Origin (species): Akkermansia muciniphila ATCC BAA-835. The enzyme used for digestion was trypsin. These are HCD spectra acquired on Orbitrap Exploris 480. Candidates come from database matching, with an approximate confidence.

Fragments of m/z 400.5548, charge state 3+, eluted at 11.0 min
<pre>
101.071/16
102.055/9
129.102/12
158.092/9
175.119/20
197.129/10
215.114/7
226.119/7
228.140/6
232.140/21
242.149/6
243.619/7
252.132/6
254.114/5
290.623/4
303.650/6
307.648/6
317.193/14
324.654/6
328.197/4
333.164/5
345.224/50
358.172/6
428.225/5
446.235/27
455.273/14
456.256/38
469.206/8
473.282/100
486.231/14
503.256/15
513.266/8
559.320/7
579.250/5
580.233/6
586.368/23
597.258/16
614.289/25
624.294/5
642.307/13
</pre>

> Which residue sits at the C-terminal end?
Arginine, i.e. R.

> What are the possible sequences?
NKDQQIQLGR, 99%

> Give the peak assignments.
y(4) at 473.282; y(3) at 345.224; y(4)-NH3 at 456.256; b(5) at 614.289; y(5) at 586.368; y(2) at 232.140; y(1) at 175.119; Imm-Q at 101.071; b(5)-NH3 at 597.258; b(4) at 486.231; y(4)-H2O at 455.273; y(1)-NH3 at 158.092; b(4)-NH3 at 469.206; b(4)++ at 243.619; y(2)-NH3 at 215.114; b(2)-NH3 at 226.119; b(5)++ at 307.648; b(3) at 358.172; QI internal at 242.149; y(3)-NH3 at 328.197
Apparently also in the isolation window: KATPDELEAAR (3+, m/z 400.88): y(3) at 317.193; y(4) at 446.235; b(5) at 513.266; y(5) at 559.320; b(6) at 642.307